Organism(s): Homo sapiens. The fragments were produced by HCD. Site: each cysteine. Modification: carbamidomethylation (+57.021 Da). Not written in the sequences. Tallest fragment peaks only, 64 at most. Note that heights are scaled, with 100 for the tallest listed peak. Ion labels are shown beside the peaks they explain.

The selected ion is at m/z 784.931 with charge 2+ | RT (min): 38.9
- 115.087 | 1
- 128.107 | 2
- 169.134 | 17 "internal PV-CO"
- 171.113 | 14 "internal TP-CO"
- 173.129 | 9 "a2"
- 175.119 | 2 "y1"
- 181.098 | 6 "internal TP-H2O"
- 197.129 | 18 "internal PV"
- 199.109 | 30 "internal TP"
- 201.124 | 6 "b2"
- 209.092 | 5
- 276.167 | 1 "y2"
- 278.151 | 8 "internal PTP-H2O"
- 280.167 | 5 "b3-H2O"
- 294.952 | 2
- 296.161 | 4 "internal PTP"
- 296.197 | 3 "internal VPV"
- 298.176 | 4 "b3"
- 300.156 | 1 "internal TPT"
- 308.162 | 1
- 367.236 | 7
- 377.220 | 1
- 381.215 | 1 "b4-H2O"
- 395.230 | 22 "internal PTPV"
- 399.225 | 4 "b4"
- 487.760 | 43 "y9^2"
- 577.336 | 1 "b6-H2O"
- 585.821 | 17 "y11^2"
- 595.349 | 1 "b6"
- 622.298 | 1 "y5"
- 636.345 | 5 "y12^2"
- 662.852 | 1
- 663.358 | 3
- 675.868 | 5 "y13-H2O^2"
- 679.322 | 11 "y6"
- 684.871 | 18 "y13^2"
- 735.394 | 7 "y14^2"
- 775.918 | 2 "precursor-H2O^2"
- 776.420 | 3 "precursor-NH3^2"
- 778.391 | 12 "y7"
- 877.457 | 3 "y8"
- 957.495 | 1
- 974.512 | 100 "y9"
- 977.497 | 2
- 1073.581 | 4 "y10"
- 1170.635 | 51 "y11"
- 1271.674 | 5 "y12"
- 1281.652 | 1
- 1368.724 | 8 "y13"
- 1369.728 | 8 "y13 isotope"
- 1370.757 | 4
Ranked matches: {"VTPTPVPVVGSQMTR": "almost certain, 99%"}
PTMs: none
Chemical formula: C68H117N19O21S
Monoisotopic mass: 1567.8392 Da
Explained intensity: 93%
Bonds covered: 12 of 14
From protein: Splicing factor U2AF 65 kDa subunit (U2AF2, P26368)
Position in protein: 132-146
Organism: Homo sapiens
Measured neutral mass: 1567.847 Da